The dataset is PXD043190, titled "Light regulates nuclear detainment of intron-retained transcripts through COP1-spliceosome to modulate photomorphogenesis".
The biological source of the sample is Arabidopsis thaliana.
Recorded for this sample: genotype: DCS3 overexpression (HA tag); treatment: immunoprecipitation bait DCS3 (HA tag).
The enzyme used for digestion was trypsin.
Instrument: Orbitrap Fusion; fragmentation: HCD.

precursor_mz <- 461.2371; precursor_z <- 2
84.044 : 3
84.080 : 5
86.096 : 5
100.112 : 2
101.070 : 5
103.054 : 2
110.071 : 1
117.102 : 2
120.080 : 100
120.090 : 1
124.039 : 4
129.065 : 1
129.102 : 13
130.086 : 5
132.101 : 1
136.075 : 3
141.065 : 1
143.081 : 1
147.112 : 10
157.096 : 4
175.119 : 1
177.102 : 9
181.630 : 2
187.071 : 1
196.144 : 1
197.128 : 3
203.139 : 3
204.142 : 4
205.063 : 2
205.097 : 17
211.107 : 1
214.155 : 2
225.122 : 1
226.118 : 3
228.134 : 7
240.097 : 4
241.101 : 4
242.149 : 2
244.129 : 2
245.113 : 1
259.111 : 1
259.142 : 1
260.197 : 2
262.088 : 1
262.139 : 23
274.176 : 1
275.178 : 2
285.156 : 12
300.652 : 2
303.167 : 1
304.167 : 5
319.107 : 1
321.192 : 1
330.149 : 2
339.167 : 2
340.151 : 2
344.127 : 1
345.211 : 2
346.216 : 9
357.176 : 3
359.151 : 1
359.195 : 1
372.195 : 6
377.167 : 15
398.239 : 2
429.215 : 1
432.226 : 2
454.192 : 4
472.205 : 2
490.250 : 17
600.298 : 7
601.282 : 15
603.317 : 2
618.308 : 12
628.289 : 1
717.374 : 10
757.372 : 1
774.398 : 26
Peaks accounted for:
  147.112 y1
  262.139 y2
  377.167 y3
  490.250 y4
  618.308 y5
  717.374 y6
  359.195 y6²⁺
  774.398 y7
  205.097 b2
  304.167 b3
  432.226 b4
  129.102 y1-H2O
  130.086 y1-NH3
  244.129 y2-H2O
  245.113 y2-NH3
  600.298 y5-H2O
  601.282 y5-NH3
  300.652 y5-H2O²⁺
  757.372 y7-NH3
  177.102 a2
  157.096 int(GV)
  214.155 int(QI-CO)
  228.134 int(VQ)
  242.149 int(QI)
  285.156 int(GVQ)
  357.176 int(QID)
  398.239 int(GVQI)
  472.205 int(QIDD)
  84.044 Imm-Q-NH3
  84.080 Imm-K-NH3
  86.096 Imm-L/I
  101.070 Imm-Q
  120.080 Imm-F
Rank 1: FGVQIDDK (prob. 99%)
Elemental formula: C41H64N10O14
Theoretical neutral mass: 920.4603 Da
Matched intensity: 78%
Cleavages seen: 7 of 7
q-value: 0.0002
Measured neutral mass: 920.460 Da
Order not fixed by the main ion series: none